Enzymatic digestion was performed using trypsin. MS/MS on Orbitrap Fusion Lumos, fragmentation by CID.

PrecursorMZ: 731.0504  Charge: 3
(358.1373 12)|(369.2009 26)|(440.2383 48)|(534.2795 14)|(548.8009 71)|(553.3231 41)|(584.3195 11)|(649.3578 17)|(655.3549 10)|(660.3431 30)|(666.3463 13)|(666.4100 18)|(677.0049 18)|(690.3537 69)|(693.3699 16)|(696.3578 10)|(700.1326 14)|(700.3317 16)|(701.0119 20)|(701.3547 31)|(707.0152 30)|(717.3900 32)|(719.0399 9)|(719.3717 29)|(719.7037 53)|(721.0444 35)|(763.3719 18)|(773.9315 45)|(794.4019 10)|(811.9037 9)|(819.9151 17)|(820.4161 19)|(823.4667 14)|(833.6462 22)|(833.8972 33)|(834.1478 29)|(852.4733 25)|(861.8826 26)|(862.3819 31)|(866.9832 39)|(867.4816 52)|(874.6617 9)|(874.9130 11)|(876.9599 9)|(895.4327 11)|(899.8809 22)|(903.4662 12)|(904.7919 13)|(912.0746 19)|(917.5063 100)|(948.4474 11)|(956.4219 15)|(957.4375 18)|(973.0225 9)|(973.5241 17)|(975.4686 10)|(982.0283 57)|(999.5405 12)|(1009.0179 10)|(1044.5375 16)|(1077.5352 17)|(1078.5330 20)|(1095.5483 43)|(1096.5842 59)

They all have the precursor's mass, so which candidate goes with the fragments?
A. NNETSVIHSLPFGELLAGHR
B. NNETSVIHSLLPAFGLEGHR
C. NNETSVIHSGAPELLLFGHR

A fits best. Matched ions (b and y): 19 for A, 13 for B and 10 for C.

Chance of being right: 99%
Ion assignments:
917.5063 y17++
548.8009 y10++
982.0283 y18++
867.4816 y16++ isotope
440.2383 y4
773.9315 y14++
1095.5483 b10
553.3231 y5
866.9832 y16++
717.3900 y13++
369.2009 y3
852.4733 y8
1078.5330 b10-H2O isotope
820.4161 b15++ isotope
763.3719 b14++
666.4100 y6
1077.5352 b10-H2O
973.5241 y18-NH3++
819.9151 b15++
823.4667 y15++
358.1373 b3
903.4662 b17-NH3++
999.5405 y9
895.4327 b8
1009.0179 b19++
973.0225 y18-H2O++